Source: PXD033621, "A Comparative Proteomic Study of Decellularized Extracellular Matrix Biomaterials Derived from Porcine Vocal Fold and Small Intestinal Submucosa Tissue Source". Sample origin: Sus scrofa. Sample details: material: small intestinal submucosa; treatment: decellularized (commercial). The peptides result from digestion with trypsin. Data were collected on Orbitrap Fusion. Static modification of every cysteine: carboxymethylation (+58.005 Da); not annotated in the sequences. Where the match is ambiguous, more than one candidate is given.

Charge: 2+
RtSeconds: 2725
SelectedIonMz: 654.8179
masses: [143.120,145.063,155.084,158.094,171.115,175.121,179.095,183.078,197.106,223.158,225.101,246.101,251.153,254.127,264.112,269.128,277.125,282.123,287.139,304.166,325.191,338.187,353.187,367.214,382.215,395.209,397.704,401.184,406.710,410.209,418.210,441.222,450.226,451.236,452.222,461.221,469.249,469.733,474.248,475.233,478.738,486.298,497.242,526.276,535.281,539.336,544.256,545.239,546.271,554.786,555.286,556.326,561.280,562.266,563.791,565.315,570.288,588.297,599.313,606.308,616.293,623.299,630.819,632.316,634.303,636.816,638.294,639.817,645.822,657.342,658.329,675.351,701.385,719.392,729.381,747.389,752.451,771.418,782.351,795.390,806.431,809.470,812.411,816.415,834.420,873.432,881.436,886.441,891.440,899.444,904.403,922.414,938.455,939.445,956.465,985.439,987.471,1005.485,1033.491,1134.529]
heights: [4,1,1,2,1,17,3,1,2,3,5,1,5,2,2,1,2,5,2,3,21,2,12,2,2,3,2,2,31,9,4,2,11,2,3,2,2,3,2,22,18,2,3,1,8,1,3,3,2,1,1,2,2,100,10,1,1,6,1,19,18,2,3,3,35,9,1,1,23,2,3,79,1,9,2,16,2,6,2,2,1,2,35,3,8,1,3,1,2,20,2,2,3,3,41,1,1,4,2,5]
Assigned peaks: 175.121 -> y1, 304.166 -> y2, 418.210 -> y3, 475.233 -> y4, 562.266 -> y5, 675.351 -> y6, 812.411 -> y7, 406.710 -> y7++, 899.444 -> y8, 450.226 -> y8++, 956.465 -> y9, 478.738 -> y9++, 535.281 -> y10++, 563.791 -> y11++, 599.313 -> y12++, 183.078 -> b2, 353.187 -> b4, 410.209 -> b5, 497.242 -> b6, 634.303 -> b7, 747.389 -> b8, 834.420 -> b9, 891.440 -> b10, 1005.485 -> b11, 1134.529 -> b12, 158.094 -> y1-NH3, 287.139 -> y2-NH3, 401.184 -> y3-NH3, 544.256 -> y5-H2O, 545.239 -> y5-NH3, 657.342 -> y6-H2O, 658.329 -> y6-NH3, 795.390 -> y7-NH3, 397.704 -> y7-H2O++, 881.436 -> y8-H2O, 441.222 -> y8-H2O++, 938.455 -> y9-H2O, 939.445 -> y9-NH3, 469.733 -> y9-H2O++, 526.276 -> y10-H2O++, 554.786 -> y11-H2O++, 616.293 -> b7-H2O, 729.381 -> b8-H2O, 816.415 -> b9-H2O, 873.432 -> b10-H2O, 987.471 -> b11-H2O, 155.084 -> a2, 325.191 -> a4, 382.215 -> a5, 469.249 -> a6, 606.308 -> a7, 719.392 -> a8, 806.431 -> a9, 645.822 -> precursor-H2O++, 143.120 -> internal GL-CO, 145.063 -> internal GS, 171.115 -> internal GL, 197.106 -> internal SH-CO, 223.158 -> internal HL-CO, 225.101 -> internal SH, 251.153 -> internal HL, 264.112 -> internal GSH-H2O, 282.123 -> internal GSH, 338.187 -> internal SHL, 395.209 -> internal LGSH, 555.286 -> y11-H2O++ iso1
Proposed sequence: (-17.03)-QAGLGSHLSGNER
Conf.: almost certain, 99%
Other possibilities: none
PTMs: cyclisation to pyroglutamate on the N-terminus | Chemical formula: C53H85N19O20 | Theoretical neutral mass: 1307.6218 Da | Precursor mass error: -0.4 ppm | Share of listed intensity explained: 90% | Bond coverage: 12 of 12 | Measured neutral mass: 1307.621 Da